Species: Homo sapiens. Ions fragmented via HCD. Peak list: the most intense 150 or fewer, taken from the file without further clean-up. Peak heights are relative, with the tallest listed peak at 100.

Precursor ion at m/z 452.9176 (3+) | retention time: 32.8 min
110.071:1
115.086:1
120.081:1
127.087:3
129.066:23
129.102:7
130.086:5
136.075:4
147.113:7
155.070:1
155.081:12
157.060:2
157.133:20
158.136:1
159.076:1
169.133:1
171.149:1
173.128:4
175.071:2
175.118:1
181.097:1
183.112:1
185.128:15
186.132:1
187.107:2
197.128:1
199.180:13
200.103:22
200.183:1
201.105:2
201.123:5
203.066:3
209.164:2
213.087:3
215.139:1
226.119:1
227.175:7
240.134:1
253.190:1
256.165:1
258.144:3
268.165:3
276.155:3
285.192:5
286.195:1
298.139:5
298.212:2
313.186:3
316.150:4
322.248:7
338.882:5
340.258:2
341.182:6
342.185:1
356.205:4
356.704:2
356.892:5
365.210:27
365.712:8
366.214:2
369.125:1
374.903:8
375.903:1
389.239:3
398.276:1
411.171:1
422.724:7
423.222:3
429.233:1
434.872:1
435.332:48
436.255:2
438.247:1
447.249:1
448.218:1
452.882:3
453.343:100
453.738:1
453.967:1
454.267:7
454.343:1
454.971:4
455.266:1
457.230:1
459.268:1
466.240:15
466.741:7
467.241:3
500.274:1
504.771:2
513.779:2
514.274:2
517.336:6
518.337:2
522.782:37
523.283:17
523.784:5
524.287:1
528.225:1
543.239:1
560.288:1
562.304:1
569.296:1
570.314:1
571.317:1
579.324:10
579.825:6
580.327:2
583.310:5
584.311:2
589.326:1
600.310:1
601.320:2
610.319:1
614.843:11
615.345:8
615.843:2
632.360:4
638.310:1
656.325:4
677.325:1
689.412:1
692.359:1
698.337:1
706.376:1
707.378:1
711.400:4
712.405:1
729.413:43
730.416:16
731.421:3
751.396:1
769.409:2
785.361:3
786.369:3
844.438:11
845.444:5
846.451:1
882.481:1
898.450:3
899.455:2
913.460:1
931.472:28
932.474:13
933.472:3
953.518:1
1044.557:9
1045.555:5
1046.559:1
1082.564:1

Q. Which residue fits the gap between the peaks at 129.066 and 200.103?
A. Measured gap 71.037 versus residue mass 71.037: a match to alanine (A).

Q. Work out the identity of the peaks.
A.
y1 +K 147.11
y2 +E 276.16
y3 +I 389.24
y4 +K 517.34
y5 +D 632.36
y6 +P 729.41
y6²⁺ 365.21
y7 +D 844.44
y7²⁺ 422.72
y8 +S 931.47
y8²⁺ 466.24
y9 +L 1044.56
y9²⁺ 522.78
y10²⁺ +L 579.32
y11²⁺ +A 614.84
b2 +GA 129.07
b3 +A 200.10
b4 +L 313.19
y1-H2O 129.10
y1-NH3 130.09
y2-H2O 258.14
y6-H2O 711.40
y6-H2O²⁺ 356.21
y8-H2O 913.46
y8-H2O²⁺ 457.23
y9-H2O²⁺ 513.78
y10-H2O²⁺ 570.31
b7-H2O 610.32
a4 285.19
internal-AL-CO 157.13
internal-LS-CO 173.13
internal-SD-CO 175.07
internal-LS-H2O 183.11
internal-AL 185.13
internal-LL-CO 199.18
internal-LS 201.12
internal-SD 203.07
internal-DP 213.09
internal-LL 227.18
internal-AAL 256.17
internal-LSD-H2O 298.14
internal-ALL 298.21
internal-LSD 316.15
internal-PDK 341.18
internal-LLSD 429.23
internal-PDKI 454.27
internal-PDKIE 583.31
internal-AL-CO 13C 158.14
internal-AL 13C 186.13
internal-LL-CO 13C 200.18
b3 13C 201.11
a4 13C 286.20
internal-PDK 13C 342.19
y6-H2O²⁺ 13C 356.70
y6²⁺ 13C 365.71
y6²⁺ 13C2 366.21
y7²⁺ 13C 423.22
y8²⁺ 13C 466.74
y8²⁺ 13C2 467.24
y4 13C 518.34
y9²⁺ 13C 523.28
y9²⁺ 13C2 523.78
y9²⁺ 13C3 524.29
y10²⁺ 13C 579.83
y10²⁺ 13C2 580.33
internal-PDKIE 13C 584.31
y11²⁺ 13C 615.35
y11²⁺ 13C2 615.84
y6-H2O 13C 712.41
y6 13C 730.42
y6 13C2 731.42
y7 13C 845.44
y7 13C2 846.45
y8 13C 932.47
y8 13C2 933.47
y9 13C 1045.56
y9 13C2 1046.56

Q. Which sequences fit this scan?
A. GAALLSDPDKIEK
ID confidence: 0.99

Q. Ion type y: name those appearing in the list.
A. y1, y2, y3, y4, y5, y6, y7, y8, y9, y10 and y11.

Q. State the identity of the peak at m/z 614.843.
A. The peak at m/z 614.843 is y11²⁺: the last 11 residues (ALLSDPDKIEK), charge 2+.

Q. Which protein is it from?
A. tRNA-dihydrouridine(20) synthase [NAD(P)+]-like (DUS2, Q9NX74), residues 127 to 139.

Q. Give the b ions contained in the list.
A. b2, b3 and b4.